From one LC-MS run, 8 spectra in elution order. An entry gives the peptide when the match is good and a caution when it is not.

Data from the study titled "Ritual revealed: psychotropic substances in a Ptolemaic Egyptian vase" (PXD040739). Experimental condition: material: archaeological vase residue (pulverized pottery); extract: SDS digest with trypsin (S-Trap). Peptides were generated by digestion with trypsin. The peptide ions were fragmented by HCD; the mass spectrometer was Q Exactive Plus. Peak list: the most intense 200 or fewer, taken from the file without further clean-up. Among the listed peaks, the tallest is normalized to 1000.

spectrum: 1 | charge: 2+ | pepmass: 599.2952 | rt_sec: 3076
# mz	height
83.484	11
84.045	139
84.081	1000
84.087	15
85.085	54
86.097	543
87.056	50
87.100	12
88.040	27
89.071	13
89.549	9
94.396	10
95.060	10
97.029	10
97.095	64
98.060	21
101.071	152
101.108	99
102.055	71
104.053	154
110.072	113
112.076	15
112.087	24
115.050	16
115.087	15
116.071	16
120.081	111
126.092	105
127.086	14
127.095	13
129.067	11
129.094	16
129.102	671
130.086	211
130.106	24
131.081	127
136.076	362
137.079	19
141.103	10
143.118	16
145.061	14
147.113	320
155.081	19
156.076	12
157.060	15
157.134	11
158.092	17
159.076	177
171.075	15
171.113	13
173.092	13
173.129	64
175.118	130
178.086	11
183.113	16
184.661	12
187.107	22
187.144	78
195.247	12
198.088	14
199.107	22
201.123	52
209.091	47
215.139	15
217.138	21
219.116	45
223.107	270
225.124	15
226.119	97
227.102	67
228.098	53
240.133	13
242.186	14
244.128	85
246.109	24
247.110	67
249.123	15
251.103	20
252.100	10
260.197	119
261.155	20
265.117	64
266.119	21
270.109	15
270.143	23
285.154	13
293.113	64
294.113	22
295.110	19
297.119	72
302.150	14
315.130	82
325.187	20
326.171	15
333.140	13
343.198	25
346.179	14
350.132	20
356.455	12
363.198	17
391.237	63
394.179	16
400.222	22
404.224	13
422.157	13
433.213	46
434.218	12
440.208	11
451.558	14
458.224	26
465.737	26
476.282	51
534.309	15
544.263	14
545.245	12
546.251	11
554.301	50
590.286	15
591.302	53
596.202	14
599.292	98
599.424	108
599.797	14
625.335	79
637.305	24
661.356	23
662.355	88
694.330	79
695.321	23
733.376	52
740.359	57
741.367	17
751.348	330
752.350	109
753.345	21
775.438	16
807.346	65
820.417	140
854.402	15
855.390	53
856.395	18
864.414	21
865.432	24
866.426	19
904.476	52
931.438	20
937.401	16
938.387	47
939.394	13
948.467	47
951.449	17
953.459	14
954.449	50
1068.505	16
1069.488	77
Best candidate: KDVDN(deam)AYMIK
Confidence in the match: 99%
Mass error: +0.9 ppm
Order not shown by the fragments: none
What each peak is: immonium K-NH3 (84.08), y1-H2O (129.10), immonium L/I (86.10), immonium Y (136.08), y1 (147.11), y1-NH3 (130.09), immonium M (104.05), y2 (260.20), a1 (101.11), prec 2+ (599.29), b2-H2O (226.12), b2 (244.13), y5 (625.34), y9 (1069.49), b2-NH3 (227.10), b7 (807.35), y3 (391.24), y6 (740.36), immonium K-NH3 M+1 (85.09), y7 (855.39), y4 (554.30), y8 (954.45), b8 (938.39), immonium D (88.04), b4 (458.22), b3 (343.20), y1-H2O M+1 (130.11), N(deam)AY internal (350.13), b3-H2O (325.19), immonium Y M+1 (137.08), y7 M+1 (856.40), y6 M+1 (741.37), b3-NH3 (326.17), prec-H2O 2+ (590.29), prec 2+ M+1 (599.80), y2-H2O (242.19), b8 M+1 (939.39), immonium L/I M+1 (87.10), b4-H2O (440.21)

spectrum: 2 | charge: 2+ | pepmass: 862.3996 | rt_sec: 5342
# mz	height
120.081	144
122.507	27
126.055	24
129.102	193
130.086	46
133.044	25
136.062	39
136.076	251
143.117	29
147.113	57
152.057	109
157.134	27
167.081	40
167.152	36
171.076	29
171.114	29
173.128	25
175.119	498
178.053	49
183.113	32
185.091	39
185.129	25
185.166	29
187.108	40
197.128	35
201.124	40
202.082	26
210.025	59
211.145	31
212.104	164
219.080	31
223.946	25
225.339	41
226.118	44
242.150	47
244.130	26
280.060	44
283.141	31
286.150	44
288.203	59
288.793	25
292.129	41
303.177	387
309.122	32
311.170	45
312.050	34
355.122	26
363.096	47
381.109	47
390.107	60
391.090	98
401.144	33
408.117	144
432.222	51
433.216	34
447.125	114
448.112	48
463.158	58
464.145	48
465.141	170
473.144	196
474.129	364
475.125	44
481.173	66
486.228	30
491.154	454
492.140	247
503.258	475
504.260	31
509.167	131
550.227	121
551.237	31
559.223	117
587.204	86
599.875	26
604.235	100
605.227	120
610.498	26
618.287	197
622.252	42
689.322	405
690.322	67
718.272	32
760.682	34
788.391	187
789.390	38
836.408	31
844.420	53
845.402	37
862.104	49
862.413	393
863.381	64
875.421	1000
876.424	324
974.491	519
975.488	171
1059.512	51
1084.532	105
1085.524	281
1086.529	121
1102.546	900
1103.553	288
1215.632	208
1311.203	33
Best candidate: QC(triox)QTLQVSVADAEQR
Confidence in the match: 90%
Mass error: +0.2 ppm
Order not shown by the fragments: Q1-C2
What each peak is: y8 (875.42), y10 (1102.55), y9 (974.49), y1 (175.12), y4 (503.26), b4-H2O (491.15), y6 (689.32), y2 (303.18), y8 M+1 (876.42), y10 M+1 (1103.55), y10-NH3 (1085.52), b4-NH3 (492.14), y11 (1215.63), y5 (618.29), y7 (788.39), y9 M+1 (975.49), b3 (408.12), b4 (509.17), y10-NH3 M+1 (1086.53), b5-NH3 (605.23), y10-H2O (1084.53), b5-H2O (604.24), b3-NH3 (391.09), y6 M+1 (690.32), a4 (481.17), b3-H2O (390.11), y3 (432.22), C(triox)QT-H2O internal (363.10), LQ internal (242.15), C(triox)QT internal (381.11), b2 (280.06), y2-NH3 (286.15), b5 (622.25), VS internal (187.11), y7 M+1 (789.39), y4 M+1 (504.26), y4-NH3 (486.23), VA internal (171.11), VA-CO internal (143.12)

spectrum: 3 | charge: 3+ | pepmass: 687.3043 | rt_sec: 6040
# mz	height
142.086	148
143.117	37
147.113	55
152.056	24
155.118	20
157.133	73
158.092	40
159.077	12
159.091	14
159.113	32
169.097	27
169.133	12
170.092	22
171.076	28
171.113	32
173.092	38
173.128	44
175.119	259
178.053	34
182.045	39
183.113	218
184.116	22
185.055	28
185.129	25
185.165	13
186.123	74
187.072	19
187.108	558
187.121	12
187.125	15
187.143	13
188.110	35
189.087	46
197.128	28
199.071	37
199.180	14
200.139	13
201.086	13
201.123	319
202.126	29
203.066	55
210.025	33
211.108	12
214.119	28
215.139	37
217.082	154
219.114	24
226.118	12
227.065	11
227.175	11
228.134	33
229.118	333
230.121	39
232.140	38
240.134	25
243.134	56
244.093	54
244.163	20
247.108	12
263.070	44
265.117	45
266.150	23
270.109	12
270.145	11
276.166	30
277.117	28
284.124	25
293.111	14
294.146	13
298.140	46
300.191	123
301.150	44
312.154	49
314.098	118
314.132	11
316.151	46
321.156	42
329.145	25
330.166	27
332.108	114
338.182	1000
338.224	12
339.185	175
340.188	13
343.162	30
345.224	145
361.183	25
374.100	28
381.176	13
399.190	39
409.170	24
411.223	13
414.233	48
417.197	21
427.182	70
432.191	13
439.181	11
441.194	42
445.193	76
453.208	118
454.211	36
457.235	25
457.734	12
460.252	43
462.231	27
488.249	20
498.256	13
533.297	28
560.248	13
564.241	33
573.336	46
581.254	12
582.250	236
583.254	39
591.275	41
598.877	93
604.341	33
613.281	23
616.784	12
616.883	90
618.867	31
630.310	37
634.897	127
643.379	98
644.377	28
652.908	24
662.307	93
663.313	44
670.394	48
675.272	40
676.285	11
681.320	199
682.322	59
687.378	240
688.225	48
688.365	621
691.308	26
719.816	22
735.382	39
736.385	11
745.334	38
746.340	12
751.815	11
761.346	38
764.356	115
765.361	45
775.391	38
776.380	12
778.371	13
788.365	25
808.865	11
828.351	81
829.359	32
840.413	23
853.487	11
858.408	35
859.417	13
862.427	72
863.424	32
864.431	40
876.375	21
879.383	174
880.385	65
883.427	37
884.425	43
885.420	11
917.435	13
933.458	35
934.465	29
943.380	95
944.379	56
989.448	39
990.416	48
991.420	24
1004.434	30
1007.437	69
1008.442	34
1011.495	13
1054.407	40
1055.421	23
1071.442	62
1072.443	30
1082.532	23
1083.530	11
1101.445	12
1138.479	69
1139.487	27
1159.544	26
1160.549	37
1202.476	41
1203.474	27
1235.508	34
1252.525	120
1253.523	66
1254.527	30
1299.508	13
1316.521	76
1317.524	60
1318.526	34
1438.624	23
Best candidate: LDSELK(cm)NMQDM(ox)VEDYR
Confidence in the match: 75%
What each peak is: y2 (338.18), b2 (229.12), a2 (201.12), y1 (175.12), y4 (582.25), y5 (681.32), y2 M+1 (339.19), y7-CH4SO (879.38), y10-CH4SO (1252.53), DSE-H2O internal (314.10), y3 (453.21), y6-CH4SO (764.36), DSE internal (332.11), y7 (943.38), y6 (828.35), y10 (1316.52), b4 (445.19), b4-H2O (427.18), y8-CH4SO (1007.44), y9-CH4SO (1138.48), y10-CH4SO M+1 (1253.52), y7-CH4SO M+1 (880.39), y8 (1071.44), y10 M+1 (1317.52), y5 M+1 (682.32), y7 M+1 (944.38), SEL-H2O internal (312.15), LK(cm)N internal (414.23), b3-H2O (298.14), b3 (316.15), y6-CH4SO M+1 (765.36), y2-NH3 (321.16), y9 (1202.48), y1-NH3 (158.09), y8-NH3 (1054.41), b8 (989.45), y4 M+1 (583.25), b2 M+1 (230.12), y3 M+1 (454.21), b7 (858.41), y10 M+2 (1318.53), y8-CH4SO M+1 (1008.44), y4-H2O (564.24), y6 M+1 (829.36), y10-CH4SO M+2 (1254.53), y8 M+1 (1072.44), a2 M+1 (202.13), y9-CH4SO M+1 (1139.49), y9 M+1 (1203.47), SEL internal (330.17), y11-CH4SO (1438.62), b7-H2O (840.41), y11-CH4SO 2+ (719.82), a4 (417.20), b7 M+1 (859.42), y10-NH3 (1299.51), K(cm)NM internal (432.19), y2 M+2 (340.19), K(cm)NMQ internal (560.25), b10 2+ (616.78), b2-H2O (211.11), y11 2+ (751.82)

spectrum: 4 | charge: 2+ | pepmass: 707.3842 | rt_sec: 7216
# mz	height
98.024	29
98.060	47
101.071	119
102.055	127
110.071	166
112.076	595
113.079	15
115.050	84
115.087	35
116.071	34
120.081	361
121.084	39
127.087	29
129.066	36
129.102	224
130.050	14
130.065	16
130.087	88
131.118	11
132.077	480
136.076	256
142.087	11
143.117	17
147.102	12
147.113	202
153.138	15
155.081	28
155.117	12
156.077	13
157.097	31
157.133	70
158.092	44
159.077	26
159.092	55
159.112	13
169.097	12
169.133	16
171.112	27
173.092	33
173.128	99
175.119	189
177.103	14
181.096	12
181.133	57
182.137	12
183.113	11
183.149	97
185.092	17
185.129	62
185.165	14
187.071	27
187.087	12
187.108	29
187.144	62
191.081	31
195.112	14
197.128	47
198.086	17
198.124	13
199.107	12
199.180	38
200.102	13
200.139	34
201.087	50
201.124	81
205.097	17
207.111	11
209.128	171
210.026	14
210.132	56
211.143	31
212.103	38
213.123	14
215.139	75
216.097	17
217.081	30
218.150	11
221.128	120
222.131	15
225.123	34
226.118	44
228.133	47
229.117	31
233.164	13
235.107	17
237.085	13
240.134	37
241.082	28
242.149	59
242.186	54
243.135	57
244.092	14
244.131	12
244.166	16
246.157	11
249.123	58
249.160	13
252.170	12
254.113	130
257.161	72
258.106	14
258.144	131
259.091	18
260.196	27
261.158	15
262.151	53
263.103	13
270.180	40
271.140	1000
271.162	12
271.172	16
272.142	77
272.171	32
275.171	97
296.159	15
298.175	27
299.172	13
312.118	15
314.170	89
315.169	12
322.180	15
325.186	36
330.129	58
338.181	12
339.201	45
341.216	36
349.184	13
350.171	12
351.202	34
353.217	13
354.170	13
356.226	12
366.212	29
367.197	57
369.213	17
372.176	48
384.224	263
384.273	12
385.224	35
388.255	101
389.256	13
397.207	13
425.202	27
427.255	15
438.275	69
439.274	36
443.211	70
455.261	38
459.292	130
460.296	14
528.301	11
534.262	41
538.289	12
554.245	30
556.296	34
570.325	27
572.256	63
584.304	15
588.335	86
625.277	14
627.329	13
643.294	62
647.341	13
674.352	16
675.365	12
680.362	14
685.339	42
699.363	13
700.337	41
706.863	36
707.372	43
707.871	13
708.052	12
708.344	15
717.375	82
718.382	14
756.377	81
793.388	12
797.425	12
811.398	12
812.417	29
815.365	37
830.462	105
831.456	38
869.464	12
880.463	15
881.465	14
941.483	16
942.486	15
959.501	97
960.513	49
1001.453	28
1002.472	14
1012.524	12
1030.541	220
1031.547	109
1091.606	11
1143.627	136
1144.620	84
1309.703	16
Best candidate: NK(fo)LAELEEALQK
Confidence in the match: 75%
Other contenders: (fo)-NKLAELEEALQK (15%)
The peaks do not settle the modification site.
What each peak is (first sequence): b2 (271.14), b3 (384.22), y1-H2O (129.10), y9 (1030.54), y1 (147.11), y10 (1143.63), y2-NH3 (258.14), b2-NH3 (254.11), y4 (459.29), immonium E (102.06), immonium Q (101.07), y9 M+1 (1031.55), y7 (830.46), y3 (388.26), y2 (275.17), y8 (959.50), LAE internal (314.17), y1-NH3 (130.09), y5 (588.34), y6 (717.38), b2 M+1 (272.14), y2-H2O (257.16), AELE internal (443.21), EEA internal (330.13), b3-NH3 (367.20), ELE internal (372.18), b4 (455.26), K(fo)LA internal (341.22), b3 M+1 (385.22), b3-H2O (366.21), y5-H2O (570.33), LAEL internal (427.26), LAE-H2O internal (296.16), b5 (584.30), EEA-H2O internal (312.12), y4 M+1 (460.30), b6-NH3 (680.36), y6 M+1 (718.38), y3 M+1 (389.26), y6-H2O (699.36), y9-H2O (1012.52), a3 (356.23)

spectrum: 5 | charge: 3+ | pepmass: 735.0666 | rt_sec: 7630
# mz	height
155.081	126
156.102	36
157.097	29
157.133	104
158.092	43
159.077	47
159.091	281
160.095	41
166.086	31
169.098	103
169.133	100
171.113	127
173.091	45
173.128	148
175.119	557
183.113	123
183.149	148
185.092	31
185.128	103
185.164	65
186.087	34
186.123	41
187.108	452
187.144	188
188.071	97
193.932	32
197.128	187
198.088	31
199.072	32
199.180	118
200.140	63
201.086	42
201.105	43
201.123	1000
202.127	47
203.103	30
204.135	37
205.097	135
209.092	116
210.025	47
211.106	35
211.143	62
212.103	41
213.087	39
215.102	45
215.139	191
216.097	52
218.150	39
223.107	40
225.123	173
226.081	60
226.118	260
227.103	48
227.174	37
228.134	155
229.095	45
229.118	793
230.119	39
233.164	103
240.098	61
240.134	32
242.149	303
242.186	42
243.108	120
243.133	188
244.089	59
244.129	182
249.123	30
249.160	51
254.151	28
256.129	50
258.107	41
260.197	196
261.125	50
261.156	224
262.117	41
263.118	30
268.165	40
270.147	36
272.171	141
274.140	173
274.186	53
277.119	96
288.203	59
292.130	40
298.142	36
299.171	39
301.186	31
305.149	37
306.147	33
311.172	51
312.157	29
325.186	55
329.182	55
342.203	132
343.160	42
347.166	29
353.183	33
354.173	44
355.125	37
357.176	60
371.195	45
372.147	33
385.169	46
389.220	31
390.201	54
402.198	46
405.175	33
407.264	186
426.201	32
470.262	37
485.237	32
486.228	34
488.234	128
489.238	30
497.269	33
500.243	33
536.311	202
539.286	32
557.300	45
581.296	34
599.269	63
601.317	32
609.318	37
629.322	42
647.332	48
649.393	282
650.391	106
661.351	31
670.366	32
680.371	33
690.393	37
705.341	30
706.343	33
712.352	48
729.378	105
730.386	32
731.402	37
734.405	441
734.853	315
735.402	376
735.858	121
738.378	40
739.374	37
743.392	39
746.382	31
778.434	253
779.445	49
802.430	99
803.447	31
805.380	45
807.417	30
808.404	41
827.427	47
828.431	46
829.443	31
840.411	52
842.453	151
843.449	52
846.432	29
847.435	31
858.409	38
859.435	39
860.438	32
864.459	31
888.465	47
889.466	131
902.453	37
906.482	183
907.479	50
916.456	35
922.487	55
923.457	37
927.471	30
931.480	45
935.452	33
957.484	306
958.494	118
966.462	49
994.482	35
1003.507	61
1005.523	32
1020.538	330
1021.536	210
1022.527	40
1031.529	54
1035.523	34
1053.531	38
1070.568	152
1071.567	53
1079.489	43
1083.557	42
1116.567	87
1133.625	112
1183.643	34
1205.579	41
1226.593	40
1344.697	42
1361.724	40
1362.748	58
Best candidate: VELQSK(cm)VDLLNQEIEFLK
Confidence in the match: 70%
What each peak is: a2 (201.12), b2 (229.12), y8 (1020.54), b8 (957.48), y5 (649.39), y6 (778.43), y8 M+1 (1021.54), y4 (536.31), y2 (260.20), y3 (407.26), y7 (906.48), b9 (1070.57), b7 (842.45), b3 (342.20), y7-NH3 (889.47), SK(cm)VD internal (488.23), b8 M+1 (958.49), y9 (1133.63), y5 M+1 (650.39), prec-NH3 3+ (729.38), y8-NH3 (1003.51), y15-H2O 2+ (922.49), LQS internal (329.18), IEF internal (390.20), b9 M+1 (1071.57), b7 M+1 (843.45), LQS-H2O internal (311.17), y7 M+1 (907.48), y6 M+1 (779.45), a2 M+1 (202.13), y7-H2O (888.47), QSK(cm) internal (402.20), b5 (557.30), ELQ internal (371.20), y15 2+ (931.48), y2-H2O (242.19), y11-NH3 (1344.70), y11 (1361.72), b2 M+1 (230.12), b6 (743.39), b9-NH3 (1053.53), b4 (470.26), y3 2+ (204.14), b2-H2O (211.11), b10 (1183.64), ELQ-H2O internal (353.18), b5-H2O (539.29), LNQE internal (485.24), SK(cm)VD internal M+1 (489.24)

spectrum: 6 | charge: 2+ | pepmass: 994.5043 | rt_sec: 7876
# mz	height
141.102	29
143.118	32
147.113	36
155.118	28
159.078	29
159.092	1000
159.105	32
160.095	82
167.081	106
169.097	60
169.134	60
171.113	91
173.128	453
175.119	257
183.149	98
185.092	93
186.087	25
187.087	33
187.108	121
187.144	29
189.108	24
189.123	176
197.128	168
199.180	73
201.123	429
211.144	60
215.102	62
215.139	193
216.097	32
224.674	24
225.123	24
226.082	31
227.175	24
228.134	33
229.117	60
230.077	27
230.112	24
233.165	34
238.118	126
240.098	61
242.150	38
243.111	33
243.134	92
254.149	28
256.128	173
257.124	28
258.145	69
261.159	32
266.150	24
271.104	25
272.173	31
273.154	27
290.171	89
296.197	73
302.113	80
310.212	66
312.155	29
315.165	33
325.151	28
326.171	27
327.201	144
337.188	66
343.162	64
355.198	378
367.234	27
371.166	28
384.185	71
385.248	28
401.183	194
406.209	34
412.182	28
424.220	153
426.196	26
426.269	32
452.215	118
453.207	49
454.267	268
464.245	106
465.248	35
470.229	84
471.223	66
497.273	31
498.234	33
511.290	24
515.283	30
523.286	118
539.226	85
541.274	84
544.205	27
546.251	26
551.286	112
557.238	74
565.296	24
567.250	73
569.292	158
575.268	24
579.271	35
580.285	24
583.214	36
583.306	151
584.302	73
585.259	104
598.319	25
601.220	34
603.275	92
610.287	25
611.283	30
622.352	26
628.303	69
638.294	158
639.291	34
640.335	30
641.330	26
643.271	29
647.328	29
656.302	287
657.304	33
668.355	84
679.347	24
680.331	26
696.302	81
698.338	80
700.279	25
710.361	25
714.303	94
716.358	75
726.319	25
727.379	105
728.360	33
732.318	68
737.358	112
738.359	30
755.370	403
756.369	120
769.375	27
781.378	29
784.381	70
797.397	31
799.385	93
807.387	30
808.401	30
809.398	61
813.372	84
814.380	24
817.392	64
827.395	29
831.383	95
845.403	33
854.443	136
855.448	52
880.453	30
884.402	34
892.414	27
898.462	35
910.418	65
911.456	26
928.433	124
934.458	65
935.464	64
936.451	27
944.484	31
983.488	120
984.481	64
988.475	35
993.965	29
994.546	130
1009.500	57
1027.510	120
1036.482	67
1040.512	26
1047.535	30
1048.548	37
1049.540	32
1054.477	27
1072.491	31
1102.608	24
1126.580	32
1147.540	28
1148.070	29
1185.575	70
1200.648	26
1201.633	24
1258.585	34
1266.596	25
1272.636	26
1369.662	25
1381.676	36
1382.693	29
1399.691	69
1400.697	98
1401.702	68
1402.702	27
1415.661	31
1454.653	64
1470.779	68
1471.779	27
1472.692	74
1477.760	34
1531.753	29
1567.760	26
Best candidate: VDWPSAVVEGGSSGSGLLTVA
Confidence in the match: 99%
Mass error: +2.1 ppm
Order not shown by the fragments: V1-D2, G11-S15, G16-L18, V20-A21
What each peak is: immonium W (159.09), b7 (755.37), PSAV internal (355.20), b6 (656.30), PSAVV internal (454.27), b3 (401.18), y2 (189.12), PSA internal (256.13), b6-H2O (638.29), PSAVVE internal (583.31), b8 (854.44), PSA-H2O internal (238.12), a2 (187.11), b7 M+1 (756.37), b9 (983.49), b7-H2O (737.36), a7 (727.38), b5 (585.26), y2-H2O (171.11), y3 (290.17), immonium W M+1 (160.10), b5-H2O (567.25), SAV internal (258.15), b16-H2O (1454.65), VEGG internal (343.16), b2 (215.10), b8 M+1 (855.45), GSGL internal (315.17), b6 M+1 (657.30), b4 (498.23), b15 (1415.66), b7-H2O M+1 (738.36), y4-H2O (385.25), b17-H2O (1567.76), b10 (1040.51)

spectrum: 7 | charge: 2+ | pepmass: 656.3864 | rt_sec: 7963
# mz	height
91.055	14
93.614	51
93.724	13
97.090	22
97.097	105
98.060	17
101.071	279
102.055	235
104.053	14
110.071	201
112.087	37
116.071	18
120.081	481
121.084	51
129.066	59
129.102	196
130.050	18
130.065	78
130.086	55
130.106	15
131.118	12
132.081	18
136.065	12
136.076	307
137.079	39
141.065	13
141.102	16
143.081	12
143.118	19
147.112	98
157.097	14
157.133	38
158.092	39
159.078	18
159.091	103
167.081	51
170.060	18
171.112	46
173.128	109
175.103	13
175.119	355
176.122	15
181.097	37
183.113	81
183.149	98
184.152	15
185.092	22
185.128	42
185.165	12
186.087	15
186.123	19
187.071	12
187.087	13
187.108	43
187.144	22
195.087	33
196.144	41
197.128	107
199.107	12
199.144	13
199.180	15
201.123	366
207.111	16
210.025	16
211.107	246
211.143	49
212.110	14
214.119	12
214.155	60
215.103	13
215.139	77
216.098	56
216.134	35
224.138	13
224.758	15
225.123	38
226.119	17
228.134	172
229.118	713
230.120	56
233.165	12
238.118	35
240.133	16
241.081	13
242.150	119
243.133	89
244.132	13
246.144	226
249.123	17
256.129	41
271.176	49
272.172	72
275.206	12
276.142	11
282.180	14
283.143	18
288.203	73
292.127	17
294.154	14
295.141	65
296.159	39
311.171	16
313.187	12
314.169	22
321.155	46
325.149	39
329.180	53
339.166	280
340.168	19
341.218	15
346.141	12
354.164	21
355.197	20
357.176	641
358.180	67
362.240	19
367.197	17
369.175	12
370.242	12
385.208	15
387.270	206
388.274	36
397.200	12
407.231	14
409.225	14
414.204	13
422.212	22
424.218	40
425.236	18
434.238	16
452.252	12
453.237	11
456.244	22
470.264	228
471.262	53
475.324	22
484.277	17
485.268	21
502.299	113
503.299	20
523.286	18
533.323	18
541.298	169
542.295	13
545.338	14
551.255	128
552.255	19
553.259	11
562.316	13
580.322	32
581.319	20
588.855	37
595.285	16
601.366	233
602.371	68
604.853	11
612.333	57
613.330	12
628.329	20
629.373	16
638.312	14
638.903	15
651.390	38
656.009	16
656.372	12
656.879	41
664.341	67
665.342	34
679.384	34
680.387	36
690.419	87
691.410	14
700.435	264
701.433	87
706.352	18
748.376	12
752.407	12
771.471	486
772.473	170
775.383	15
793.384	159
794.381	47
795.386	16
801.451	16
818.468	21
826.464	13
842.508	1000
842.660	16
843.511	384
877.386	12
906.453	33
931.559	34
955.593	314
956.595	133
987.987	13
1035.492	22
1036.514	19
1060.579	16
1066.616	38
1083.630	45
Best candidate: (fo)-TVQIAAVVDVIR
Confidence in the match: 90%
Mass error: +1.9 ppm
Order not shown by the fragments: none
What each peak is: y8 (842.51), b2 (229.12), b3 (357.18), y7 (771.47), y8 M+1 (843.51), a2 (201.12), y1 (175.12), y9 (955.59), b3-H2O (339.17), immonium Q (101.07), y6 (700.44), b2-H2O (211.11), a1 (102.06), y5 (601.37), b4 (470.26), y3 (387.27), VQ internal (228.13), y7 M+1 (772.47), b5 (541.30), y9 M+1 (956.60), QI internal (242.15), y4 (502.30), y6 M+1 (701.43), y2 (288.20), y5 M+1 (602.37), b3 M+1 (358.18), QI-CO internal (214.16), b6 (612.33), b2 M+1 (230.12), a3 (329.18), y2-NH3 (271.18), AV internal (171.11), VD-CO internal (187.11), IA internal (185.13), y1-NH3 (158.09), IA-CO internal (157.13), y10-NH3 (1066.62), immonium R-NH3 (112.09), y3 M+1 (388.27), VVD internal (314.17), y4-NH3 (485.27), y4 M+1 (503.30), AV-CO internal (143.12), b3-H2O M+1 (340.17), b1 (130.05), y10-H2O 2+ (533.32), b5-H2O (523.29), VQI internal (341.22), AVVD internal (385.21), y1 M+1 (176.12), b2-H2O M+1 (212.11), VV internal (199.14), VD internal (215.10), y3-NH3 (370.24), b4-H2O (452.25), QIA internal (313.19), AA internal (143.08), b4-NH3 (453.24)

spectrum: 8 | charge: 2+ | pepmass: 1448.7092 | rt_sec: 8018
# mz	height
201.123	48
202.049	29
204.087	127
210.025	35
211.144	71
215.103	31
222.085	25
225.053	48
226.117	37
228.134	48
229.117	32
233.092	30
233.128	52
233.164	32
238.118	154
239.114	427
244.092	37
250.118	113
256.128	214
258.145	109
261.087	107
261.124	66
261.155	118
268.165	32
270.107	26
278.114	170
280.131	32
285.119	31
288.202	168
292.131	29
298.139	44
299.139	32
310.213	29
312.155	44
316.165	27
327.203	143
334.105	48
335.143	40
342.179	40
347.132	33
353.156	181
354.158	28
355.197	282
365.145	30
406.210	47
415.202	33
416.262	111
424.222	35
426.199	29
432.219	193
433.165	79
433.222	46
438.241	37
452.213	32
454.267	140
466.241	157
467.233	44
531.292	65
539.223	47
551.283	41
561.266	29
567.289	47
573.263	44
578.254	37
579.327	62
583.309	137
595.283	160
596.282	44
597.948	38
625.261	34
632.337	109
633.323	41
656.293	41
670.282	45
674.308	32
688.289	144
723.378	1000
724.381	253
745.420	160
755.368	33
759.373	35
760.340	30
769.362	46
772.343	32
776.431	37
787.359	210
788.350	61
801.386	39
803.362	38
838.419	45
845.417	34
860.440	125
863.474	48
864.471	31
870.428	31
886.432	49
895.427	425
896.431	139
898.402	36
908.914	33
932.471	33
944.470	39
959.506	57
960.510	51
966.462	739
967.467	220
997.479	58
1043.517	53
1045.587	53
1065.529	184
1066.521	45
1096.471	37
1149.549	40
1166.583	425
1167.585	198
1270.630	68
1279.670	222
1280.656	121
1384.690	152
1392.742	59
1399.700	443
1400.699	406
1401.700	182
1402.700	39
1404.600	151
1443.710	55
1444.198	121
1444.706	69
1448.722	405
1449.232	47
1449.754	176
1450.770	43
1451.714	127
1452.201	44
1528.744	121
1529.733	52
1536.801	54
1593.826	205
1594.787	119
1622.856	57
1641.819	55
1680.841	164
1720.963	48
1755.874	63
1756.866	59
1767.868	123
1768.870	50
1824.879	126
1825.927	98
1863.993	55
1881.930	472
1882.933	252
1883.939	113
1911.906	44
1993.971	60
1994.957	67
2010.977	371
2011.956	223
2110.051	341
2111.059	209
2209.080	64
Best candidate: VDW(diox)PSAVVEGGSSGSGLLTVAGDGSYQLR
Confidence in the match: 85%
Mass error: +5.2 ppm
Order not shown by the fragments: V1-D2, P4-A6, S15-G16, G24-S25, L28-R29
What each peak is: y6 (723.38), y9 (966.46), y20 (1881.93), y11 (1166.58), y8 (895.43), y21 (2010.98), y22 (2110.05), PSAV internal (355.20), y6 M+1 (724.38), y20 M+1 (1882.93), y12 (1279.67), y9 M+1 (967.47), PSA internal (256.13), b7 (787.36), y22 M+1 (2111.06), y16 (1593.83), y11 M+1 (1167.59), y10 (1065.53), y2 (288.20), y17 (1680.84), PSA-H2O internal (238.12), b6 (688.29), PSAVV internal (454.27), y8 M+1 (896.43), PSAVVE internal (583.31), y19 (1824.88), y18 (1767.87), y20 M+2 (1883.94), y3 (416.26), SAV internal (258.15), b3 (433.17), y23 (2209.08), y4 (579.33), y21-NH3 (1993.97), y13 (1392.74), b9-H2O (997.48), y15 (1536.80), y18 M+1 (1768.87), b8 (886.43), VAG internal (228.13), DW(diox) internal (334.11), TV internal (201.12), b7-H2O (769.36), y7 (838.42), b6-H2O (670.28), y11-NH3 (1149.55), EGG internal (244.09), y20-H2O 2+ (932.47), VE internal (229.12), b2 (215.10), YQ internal (292.13)